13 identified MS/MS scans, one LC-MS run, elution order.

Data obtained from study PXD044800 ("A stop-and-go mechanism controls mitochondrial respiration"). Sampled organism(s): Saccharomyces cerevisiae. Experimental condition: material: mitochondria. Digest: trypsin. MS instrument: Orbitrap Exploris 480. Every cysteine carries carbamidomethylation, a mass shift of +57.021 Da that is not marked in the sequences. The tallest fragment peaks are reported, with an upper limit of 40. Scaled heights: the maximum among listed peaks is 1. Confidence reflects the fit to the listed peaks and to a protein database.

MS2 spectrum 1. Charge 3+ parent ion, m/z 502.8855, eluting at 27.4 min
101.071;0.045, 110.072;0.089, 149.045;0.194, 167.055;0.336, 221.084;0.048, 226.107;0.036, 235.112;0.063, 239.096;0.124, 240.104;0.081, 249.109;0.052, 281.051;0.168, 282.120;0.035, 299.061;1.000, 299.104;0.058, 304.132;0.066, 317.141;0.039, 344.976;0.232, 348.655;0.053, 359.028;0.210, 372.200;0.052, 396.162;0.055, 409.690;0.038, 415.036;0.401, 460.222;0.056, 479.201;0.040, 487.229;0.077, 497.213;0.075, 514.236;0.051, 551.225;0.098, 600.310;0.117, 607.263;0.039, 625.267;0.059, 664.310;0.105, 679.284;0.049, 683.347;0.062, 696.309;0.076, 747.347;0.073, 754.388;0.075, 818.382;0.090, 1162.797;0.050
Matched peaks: 551.225 [y4], 664.310 [y5], 282.120 [b3], 396.162 [b4], 497.213 [b5], 249.109 [b5++], 625.267 [b6], 696.309 [b7], 348.655 [b7++], 372.200 [y3-CH4SO], 487.229 [y4-CH4SO], 600.310 [y5-CH4SO], 747.347 [y6-CH4SO], 818.382 [y7-CH4SO], 479.201 [b5-H2O], 240.104 [b5-H2O++], 607.263 [b6-H2O], 304.132 [b6-H2O++], 679.284 [b7-NH3], 460.222 [int(QAM(+15.99)I)], 101.071 [immonium Q], 110.072 [immonium H]
Match: HGSNTQAM(+15.99)IDNM(+15.99)R, probability 99%
Mods: oxidation on M8 and oxidation on M12
From protein: Protoporphyrinogen oxidase (HEM14, P40012)
Measured neutral mass: 1505.635 Da

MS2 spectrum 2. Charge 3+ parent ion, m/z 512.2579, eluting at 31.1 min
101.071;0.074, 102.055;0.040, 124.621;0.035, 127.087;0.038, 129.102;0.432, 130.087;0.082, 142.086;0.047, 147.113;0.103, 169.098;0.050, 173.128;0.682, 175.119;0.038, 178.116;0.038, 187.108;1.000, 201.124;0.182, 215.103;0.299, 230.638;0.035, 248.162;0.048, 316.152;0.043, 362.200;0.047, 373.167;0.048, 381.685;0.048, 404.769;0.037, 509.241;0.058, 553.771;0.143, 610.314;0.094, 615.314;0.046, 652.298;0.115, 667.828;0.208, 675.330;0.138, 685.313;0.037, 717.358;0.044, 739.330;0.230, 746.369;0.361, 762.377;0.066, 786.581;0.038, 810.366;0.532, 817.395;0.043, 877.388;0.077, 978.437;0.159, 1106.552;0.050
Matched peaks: 147.113 [y1], 762.377 [y6], 381.685 [y6++], 877.388 [y7], 978.437 [y8], 1106.552 [y9], 553.771 [y9++], 610.314 [y10++], 667.828 [y11++], 717.358 [y12++], 201.124 [b2], 316.152 [b3], 129.102 [y1-H2O], 130.087 [y1-NH3], 373.167 [y6-NH3++], 173.128 [a2], 102.055 [immonium E]
Match: TVDIKTDNKDEEK, probability 99%
Mods: none
From protein: ATP synthase subunit K, mitochondrial (ATP19, P81451)
Measured neutral mass: 1533.752 Da

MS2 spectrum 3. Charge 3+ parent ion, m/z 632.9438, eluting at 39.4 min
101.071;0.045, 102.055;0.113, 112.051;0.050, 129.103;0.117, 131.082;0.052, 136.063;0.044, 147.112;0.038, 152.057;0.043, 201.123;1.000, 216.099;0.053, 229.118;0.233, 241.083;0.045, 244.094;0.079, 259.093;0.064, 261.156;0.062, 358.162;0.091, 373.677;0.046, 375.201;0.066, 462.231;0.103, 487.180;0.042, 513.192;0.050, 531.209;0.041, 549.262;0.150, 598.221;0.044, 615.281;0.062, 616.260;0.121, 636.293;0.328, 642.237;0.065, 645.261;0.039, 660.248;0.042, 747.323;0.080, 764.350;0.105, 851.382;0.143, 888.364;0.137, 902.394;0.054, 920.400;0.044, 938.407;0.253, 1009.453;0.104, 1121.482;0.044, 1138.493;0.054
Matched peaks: 147.112 [y1], 261.156 [y2], 131.082 [y2++], 375.201 [y3], 462.231 [y4], 549.262 [y5], 636.293 [y6], 764.350 [y7], 851.382 [y8], 938.407 [y9], 1009.453 [y10], 1138.493 [y11], 229.118 [b2], 358.162 [b3], 645.261 [b6], 888.364 [b8], 129.103 [y1-H2O], 747.323 [y7-NH3], 373.677 [y7-H2O++], 920.400 [y9-H2O], 1121.482 [y11-NH3], 201.123 [a2], 216.099 [int(TN)], 241.083 [int(EE-H2O)], 244.094 [int(NE)], 259.093 [int(EE)], 101.071 [immonium Q], 102.055 [immonium E]
Match: DIEEGTNEASSQSSSNNK, probability 90%
Mods: none
From protein: Large ribosomal subunit protein mL50 (MRPL13, Q02204)
Measured neutral mass: 1895.810 Da

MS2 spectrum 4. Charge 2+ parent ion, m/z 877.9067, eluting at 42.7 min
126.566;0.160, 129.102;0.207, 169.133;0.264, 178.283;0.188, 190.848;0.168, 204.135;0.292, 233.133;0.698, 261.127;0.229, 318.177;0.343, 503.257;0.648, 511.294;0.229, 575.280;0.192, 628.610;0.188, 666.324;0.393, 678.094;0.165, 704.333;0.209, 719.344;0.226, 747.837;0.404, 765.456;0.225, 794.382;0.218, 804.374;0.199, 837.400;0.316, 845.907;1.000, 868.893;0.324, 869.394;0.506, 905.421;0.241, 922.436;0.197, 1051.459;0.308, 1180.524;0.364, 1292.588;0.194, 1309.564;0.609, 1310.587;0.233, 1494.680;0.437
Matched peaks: 204.135 [y2], 318.177 [y3], 503.257 [y5], 666.324 [y6], 794.382 [y7], 922.436 [y8], 1180.524 [y10], 719.344 [y12++], 1494.680 [y13], 747.837 [y13++], 804.374 [y14++], 261.127 [b2], 575.280 [b5], 704.333 [b6], 1309.564 [b11], 129.102 [y1-H2O], 905.421 [y8-NH3], 233.133 [a2], 845.907 [prec-CH4SO++], 868.893 [prec-H2O++], 869.394 [prec-NH3++]
Match: M(+15.99)LGKEEEQQYGQNGK, probability 99%
Mods: oxidation on M1
From protein: PUP1 protein homolog (YIL077C, P40508)
Measured neutral mass: 1753.799 Da

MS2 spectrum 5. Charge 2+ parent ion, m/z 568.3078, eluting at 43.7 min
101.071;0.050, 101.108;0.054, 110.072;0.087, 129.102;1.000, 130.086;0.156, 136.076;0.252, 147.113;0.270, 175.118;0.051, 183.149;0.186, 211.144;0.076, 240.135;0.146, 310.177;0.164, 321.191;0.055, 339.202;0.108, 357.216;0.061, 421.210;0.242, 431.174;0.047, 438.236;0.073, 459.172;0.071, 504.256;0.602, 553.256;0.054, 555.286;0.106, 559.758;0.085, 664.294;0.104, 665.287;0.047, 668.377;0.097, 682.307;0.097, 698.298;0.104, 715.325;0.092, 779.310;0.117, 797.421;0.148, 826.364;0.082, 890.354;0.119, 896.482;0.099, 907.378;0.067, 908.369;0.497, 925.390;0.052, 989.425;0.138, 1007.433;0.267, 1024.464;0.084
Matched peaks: 147.113 [y1], 555.286 [y5], 668.377 [y6], 797.421 [y7], 896.482 [y8], 240.135 [b2], 339.202 [b3], 129.102 [y1-H2O], 130.086 [y1-NH3], 321.191 [b3-H2O], 357.216 [int(KVE)], 101.071 [immonium Q], 101.108 [immonium K], 110.072 [immonium H]
Match: (-17.03)-QKVELAHEAK, probability 99%
Mods: cyclisation to pyroglutamate on the N-terminus
From protein: ATP synthase subunit 4, mitochondrial (ATP4, P05626)
Measured neutral mass: 1134.601 Da

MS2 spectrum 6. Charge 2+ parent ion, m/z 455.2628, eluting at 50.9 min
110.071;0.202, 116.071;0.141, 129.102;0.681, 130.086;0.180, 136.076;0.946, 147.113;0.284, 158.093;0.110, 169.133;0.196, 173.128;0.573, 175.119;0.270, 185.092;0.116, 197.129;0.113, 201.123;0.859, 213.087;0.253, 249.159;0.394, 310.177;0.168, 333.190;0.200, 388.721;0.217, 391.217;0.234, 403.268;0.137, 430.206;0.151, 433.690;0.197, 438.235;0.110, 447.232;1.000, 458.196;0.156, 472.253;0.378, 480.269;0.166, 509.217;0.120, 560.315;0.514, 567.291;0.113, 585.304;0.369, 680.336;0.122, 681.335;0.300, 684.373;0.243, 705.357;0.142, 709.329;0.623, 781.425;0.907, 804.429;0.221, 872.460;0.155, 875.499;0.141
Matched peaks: 147.113 [y1], 310.177 [y2], 438.235 [y3], 585.304 [y4], 684.373 [y5], 781.425 [y6], 391.217 [y6++], 129.102 [y1-H2O], 130.086 [y1-NH3], 567.291 [y4-H2O], 472.253 [int(PVFQ)], 136.076 [immonium Y]
Match: KPVFQYK, probability 99%
Mods: none
From protein: Uncharacterized protein YNR040W (YNR040W, P53736)
Measured neutral mass: 908.511 Da
Probably mixed in: M(+15.99)KKVSDVLNASR [z=3] - 175.119 [y1], 333.190 [y3], 447.232 [y4], 560.315 [y5], 705.357 [b6], 804.429 [b7]

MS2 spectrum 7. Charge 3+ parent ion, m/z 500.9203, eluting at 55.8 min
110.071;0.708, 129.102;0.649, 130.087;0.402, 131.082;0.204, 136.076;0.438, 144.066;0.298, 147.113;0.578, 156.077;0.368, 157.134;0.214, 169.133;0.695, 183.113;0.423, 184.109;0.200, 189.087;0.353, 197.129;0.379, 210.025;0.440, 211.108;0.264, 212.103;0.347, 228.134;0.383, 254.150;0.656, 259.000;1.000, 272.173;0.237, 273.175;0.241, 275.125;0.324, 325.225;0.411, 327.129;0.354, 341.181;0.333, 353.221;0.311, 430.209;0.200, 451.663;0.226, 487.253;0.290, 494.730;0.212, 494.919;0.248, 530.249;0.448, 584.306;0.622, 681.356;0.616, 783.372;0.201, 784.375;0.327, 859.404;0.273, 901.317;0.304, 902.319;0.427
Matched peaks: 147.113 [y1], 430.209 [y8++], 494.730 [y9++], 530.249 [y10++], 859.404 [b8], 129.102 [y1-H2O], 130.087 [y1-NH3], 784.375 [y7-H2O], 212.103 [b2-H2O], 681.356 [b7-H2O], 494.919 [prec-H2O+++], 110.071 [immonium H]
Match: QTVLAEGCHGSLTK, probability 90%
Mods: only the fixed ones
From protein: Probable electron transfer flavoprotein-ubiquinone oxidoreductase, mitochondrial (CIR2, Q08822)
Measured neutral mass: 1499.739 Da

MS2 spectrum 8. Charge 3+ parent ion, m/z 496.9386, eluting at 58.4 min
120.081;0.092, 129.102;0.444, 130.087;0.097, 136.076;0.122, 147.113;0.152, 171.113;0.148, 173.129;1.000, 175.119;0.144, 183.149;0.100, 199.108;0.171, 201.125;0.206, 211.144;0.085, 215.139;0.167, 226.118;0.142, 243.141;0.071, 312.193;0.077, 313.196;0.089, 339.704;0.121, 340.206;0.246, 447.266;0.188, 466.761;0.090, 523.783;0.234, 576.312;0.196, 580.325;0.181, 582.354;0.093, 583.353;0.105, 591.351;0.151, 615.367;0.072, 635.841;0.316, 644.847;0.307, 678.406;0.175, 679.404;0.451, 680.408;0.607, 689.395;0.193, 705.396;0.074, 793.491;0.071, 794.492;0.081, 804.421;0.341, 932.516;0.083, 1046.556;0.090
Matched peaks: 175.119 [y1], 447.266 [y4], 576.312 [y5], 689.395 [y6], 804.421 [y7], 932.516 [y8], 466.761 [y8++], 1046.556 [y9], 523.783 [y9++], 580.325 [y10++], 644.847 [y11++], 201.125 [b2], 635.841 [y11-H2O++], 173.129 [a2]
Match: SLEINKDIESGKR, probability 99%
Mods: none
From protein: Mitochondrial inner membrane i-AAA protease supercomplex subunit MGR3 (MGR3, Q04472)
Measured neutral mass: 1487.794 Da

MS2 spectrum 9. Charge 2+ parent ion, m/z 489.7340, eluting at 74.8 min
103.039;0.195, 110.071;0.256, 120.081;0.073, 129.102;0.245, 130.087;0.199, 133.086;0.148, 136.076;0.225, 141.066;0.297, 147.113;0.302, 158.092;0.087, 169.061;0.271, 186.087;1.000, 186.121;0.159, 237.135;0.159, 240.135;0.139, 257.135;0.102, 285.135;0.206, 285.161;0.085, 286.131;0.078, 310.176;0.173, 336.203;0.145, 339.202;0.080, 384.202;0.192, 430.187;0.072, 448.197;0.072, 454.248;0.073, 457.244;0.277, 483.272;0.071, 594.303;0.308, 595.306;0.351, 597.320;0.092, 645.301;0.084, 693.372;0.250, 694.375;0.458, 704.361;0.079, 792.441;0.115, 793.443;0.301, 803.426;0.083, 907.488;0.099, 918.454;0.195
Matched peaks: 147.113 [y1], 310.176 [y2], 597.320 [y5], 129.102 [y1-H2O], 130.087 [y1-NH3], 120.081 [immonium F], 136.076 [immonium Y]
Match: M(+15.99)SFSSLYK, probability 90%
Mods: oxidation on M1
From protein: Cytochrome b-c1 complex subunit 9, mitochondrial (QCR9, P22289)
Measured neutral mass: 977.453 Da

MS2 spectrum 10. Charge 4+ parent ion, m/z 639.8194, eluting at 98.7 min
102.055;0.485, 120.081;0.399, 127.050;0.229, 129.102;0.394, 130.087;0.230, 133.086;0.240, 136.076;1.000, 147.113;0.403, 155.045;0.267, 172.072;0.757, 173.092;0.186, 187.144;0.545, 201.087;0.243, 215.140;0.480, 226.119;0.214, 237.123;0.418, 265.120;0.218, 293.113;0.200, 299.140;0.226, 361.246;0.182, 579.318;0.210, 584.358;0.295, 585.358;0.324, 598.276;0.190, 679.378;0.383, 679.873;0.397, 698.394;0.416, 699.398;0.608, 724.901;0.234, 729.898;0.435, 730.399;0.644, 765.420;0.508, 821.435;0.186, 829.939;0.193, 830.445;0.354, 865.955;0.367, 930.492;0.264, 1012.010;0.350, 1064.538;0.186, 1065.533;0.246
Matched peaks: 147.113 [y1], 361.246 [y3], 579.318 [y10++], 679.378 [y12++], 729.898 [y13++], 765.420 [y14++], 829.939 [y15++], 172.072 [b2], 129.102 [y1-H2O], 130.087 [y1-NH3], 821.435 [y15-NH3++], 155.045 [b2-NH3], 102.055 [immonium E], 136.076 [immonium Y], 730.399 [y13++ iso1], 830.445 [y15++ iso1]
Match: GNVTYYEAEATSINPDRNTVTIK, probability 90%
Mods: none
From protein: Rotenone-insensitive NADH-ubiquinone oxidoreductase, mitochondrial (NDI1, P32340)
Measured neutral mass: 2555.248 Da

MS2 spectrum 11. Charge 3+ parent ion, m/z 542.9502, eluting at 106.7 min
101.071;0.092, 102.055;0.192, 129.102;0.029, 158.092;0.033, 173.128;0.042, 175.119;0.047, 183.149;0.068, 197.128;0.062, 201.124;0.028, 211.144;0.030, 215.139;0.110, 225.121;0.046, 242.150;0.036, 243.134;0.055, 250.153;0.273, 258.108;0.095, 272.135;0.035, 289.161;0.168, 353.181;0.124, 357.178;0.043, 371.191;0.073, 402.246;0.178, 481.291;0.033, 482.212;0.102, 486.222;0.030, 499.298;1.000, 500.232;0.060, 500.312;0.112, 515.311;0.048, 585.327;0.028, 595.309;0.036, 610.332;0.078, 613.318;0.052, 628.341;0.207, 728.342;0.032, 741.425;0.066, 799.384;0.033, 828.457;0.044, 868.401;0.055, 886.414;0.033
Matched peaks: 175.119 [y1], 289.161 [y3], 402.246 [y4], 499.298 [y5], 250.153 [y5++], 628.341 [y6], 741.425 [y7], 828.457 [y8], 243.134 [b2], 371.191 [b3], 500.232 [b4], 613.318 [b5], 728.342 [b6], 799.384 [b7], 886.414 [b8], 158.092 [y1-NH3], 272.135 [y3-NH3], 610.332 [y6-H2O], 225.121 [b2-H2O], 353.181 [b3-H2O], 595.309 [b5-H2O], 868.401 [b8-H2O], 102.055 [a1], 215.139 [a2], 585.327 [a5], 173.128 [int(SL-CO)], 183.149 [int(PL-CO)], 201.124 [int(SL)], 211.144 [int(PL)], 242.150 [int(LQ)], 258.108 [int(QE)], 486.222 [int(QEID)], 101.071 [immonium Q]
Match: ELQEIDASLEPLGGR, probability 99%
Mods: none
From protein: Mitochondrial escape protein 2 (YME2, P32843)
Measured neutral mass: 1625.829 Da

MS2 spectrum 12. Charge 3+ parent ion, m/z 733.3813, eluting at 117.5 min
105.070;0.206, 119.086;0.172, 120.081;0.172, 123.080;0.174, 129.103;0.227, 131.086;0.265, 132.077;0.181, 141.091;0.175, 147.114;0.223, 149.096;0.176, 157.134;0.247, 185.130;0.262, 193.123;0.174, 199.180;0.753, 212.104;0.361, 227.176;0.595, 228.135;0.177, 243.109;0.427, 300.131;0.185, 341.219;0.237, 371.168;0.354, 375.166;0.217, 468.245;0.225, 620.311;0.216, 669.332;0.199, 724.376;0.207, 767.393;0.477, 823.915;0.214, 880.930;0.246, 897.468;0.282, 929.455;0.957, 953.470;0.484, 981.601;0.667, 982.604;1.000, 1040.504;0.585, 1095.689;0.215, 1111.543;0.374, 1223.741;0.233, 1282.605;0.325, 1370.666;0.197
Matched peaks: 147.114 [y1], 929.455 [y7], 1370.666 [y11], 823.915 [y13++], 880.930 [y14++], 227.176 [b2], 341.219 [b3], 129.103 [y1-H2O], 620.311 [y10-NH3++], 1040.504 [b9-NH3], 953.470 [b16-H2O++], 199.180 [a2], 375.166 [int(PNY)]
Match: ILNPNYLNDLVHQM(+15.99)ELQK, probability 90%
Mods: oxidation on M14
From protein: Mitochondrial aspartate-glutamate transporter AGC1 (AGC1, Q12482)
Measured neutral mass: 2197.122 Da

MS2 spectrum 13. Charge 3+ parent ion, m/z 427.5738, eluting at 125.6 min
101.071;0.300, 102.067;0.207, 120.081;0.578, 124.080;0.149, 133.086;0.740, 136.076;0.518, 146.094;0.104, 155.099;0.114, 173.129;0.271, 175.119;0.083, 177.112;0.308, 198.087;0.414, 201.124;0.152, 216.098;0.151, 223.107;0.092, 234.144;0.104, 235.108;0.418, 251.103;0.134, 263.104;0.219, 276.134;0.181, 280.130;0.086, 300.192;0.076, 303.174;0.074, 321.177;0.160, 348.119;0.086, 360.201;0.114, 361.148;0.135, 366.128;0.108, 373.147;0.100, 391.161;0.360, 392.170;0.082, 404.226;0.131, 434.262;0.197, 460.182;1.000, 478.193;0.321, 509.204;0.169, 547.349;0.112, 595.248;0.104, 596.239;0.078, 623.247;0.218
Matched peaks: 234.144 [y2], 321.177 [y3], 434.262 [y4], 547.349 [y5], 251.103 [b2], 366.128 [b3], 348.119 [b3-H2O], 223.107 [a2], 136.076 [immonium Y]
Match: YSDAIAIILSSK, probability 99%
Mods: none
From protein: Mitochondrial 15S rRNA processing factor CCM1 (CCM1, P48237)
Measured neutral mass: 1279.700 Da